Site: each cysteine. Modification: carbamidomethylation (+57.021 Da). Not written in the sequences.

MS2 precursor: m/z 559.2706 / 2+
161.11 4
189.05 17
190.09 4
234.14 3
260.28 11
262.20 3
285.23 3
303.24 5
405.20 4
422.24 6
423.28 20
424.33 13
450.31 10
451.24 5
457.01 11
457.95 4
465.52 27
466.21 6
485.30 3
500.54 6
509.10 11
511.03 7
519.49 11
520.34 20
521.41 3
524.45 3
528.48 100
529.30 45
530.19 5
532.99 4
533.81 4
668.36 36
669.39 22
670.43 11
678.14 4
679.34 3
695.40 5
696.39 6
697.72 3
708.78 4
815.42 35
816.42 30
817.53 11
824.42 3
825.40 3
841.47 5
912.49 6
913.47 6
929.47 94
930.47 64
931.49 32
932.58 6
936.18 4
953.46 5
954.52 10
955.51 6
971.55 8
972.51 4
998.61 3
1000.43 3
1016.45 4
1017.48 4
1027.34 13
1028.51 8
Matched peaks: y2 (260.28); y3 (423.28); y5 (668.36); y6 (815.42); y7 (929.47); y7++ (465.52); y8 (1016.45); y8++ (509.10); b2 (189.05); b3 (303.24); b4 (450.31); b6 (695.40); b8 (971.55); y3-H2O (405.20); y7-NH3 (912.49); b3-H2O (285.23); b8-H2O (953.46); a2 (161.11); a4 (422.24); y7 isotope (930.47); b8 isotope (972.51)
Possible peptides:
1) TSNFNMYLK [0.99]
Theoretical neutral mass: 1116.5274 Da | Intensity explained: 45% | Backbone bonds with an ion: 7 of 8 | Measured neutral mass: 1116.527 Da | Order not shown by the fragments: N5-M6

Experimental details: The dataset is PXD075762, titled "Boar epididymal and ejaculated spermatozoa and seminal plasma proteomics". Biological source: Sus scrofa domesticus. The study characterises the proteomes of boar epididymal spermatozoa, ejaculated spermatozoa and seminal plasma to identify seminal plasma proteins bound to ejaculated sperm. Pooled samples from several boars were separated by SDS-PAGE into 20 gel bands each, and each band was analysed by nanoLC-MS/MS, in technical triplicate for the sperm samples. Sample conditions: strain: Pietrain; material: ejaculated spermatozoa; health: mature fertile; fraction: gel band 3; extract: SDS extraction, SDS-PAGE in-gel tryptic digest. Proteins were proteolysed with trypsin. Acquired on LTQ Orbitrap Velos with CID. Fragment tolerance: 0.5 m/z.